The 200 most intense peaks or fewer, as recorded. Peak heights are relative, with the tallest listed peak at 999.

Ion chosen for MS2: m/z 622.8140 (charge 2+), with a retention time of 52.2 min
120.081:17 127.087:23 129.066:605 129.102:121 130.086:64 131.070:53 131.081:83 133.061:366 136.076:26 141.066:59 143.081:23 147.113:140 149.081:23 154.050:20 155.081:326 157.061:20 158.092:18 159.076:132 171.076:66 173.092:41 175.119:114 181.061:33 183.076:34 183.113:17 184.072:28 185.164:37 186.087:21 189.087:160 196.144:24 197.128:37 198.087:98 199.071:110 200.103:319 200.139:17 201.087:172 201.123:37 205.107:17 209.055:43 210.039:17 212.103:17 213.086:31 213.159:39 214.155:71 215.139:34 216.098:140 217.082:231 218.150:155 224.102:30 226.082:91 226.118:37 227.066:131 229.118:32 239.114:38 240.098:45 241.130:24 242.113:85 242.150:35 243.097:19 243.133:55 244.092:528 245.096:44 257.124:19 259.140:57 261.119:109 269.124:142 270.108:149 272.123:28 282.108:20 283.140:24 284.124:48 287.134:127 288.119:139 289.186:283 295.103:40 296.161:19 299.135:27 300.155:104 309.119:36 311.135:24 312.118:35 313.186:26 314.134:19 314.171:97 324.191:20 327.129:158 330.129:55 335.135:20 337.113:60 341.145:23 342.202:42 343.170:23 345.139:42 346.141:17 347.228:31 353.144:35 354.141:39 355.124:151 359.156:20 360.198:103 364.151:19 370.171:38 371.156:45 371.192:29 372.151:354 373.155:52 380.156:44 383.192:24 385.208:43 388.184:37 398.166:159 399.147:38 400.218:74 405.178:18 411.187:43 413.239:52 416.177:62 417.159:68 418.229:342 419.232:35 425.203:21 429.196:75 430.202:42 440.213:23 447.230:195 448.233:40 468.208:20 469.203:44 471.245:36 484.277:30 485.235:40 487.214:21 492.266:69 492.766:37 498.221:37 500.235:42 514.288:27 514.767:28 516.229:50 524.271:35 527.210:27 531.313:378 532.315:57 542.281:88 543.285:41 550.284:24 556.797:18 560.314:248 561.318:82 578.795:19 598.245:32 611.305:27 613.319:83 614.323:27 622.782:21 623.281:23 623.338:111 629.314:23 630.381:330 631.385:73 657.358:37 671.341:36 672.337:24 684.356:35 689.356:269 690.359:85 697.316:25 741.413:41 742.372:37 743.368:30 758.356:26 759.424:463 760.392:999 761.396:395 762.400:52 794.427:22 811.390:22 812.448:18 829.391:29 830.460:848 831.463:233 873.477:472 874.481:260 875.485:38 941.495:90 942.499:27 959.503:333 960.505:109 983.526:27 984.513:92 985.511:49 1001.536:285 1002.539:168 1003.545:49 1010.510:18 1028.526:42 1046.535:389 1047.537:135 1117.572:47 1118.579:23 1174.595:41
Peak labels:
mz,ion
158.092,y1-NH3
175.119,y1
216.098,a2
226.082,b2-H2O
227.066,b2-NH3
244.092,b2
245.096,b2 M+1
296.161,int IAE-H2O
313.186,int QIA
314.171,int IAE
343.170,y3-NH3
354.141,b3-H2O
355.124,b3-NH3
360.198,y3
372.151,b3
373.155,b3 M+1
447.230,y4
448.233,y4 M+1
468.208,b4-NH3
485.235,b4
492.266,y9-H2O++
492.766,y9-H2O++ M+1
560.314,y5
561.318,y5 M+1
671.341,y6-H2O
689.356,y6
690.359,y6 M+1
760.392,y7
761.396,y7 M+1
762.400,y7 M+2
873.477,y8
874.481,y8 M+1
875.485,y8 M+2
983.526,y9-H2O
984.513,y9-NH3
985.511,y9-NH3 M+1
1001.536,y9
1002.539,y9 M+1
1003.545,y9 M+2
Candidate: DQQIAELSGQR [high, 99%]
PTMs: none
Monoisotopic mass: 1243.6157 Da
Share of listed intensity explained: 32%
Backbone bonds with an ion: 8 of 10
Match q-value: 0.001
Protein: Voltage-gated hydrogen channel 1 (Mp_6g04450, A0AAF6BNG2)
Protein's organism: Marchantia polymorpha
Neutral mass: 1243.613 Da

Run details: Species of origin: Marchantia polymorpha. The proteins had been digested by trypsin. Precursors were fragmented using HCD; instrument: Orbitrap Exploris 480.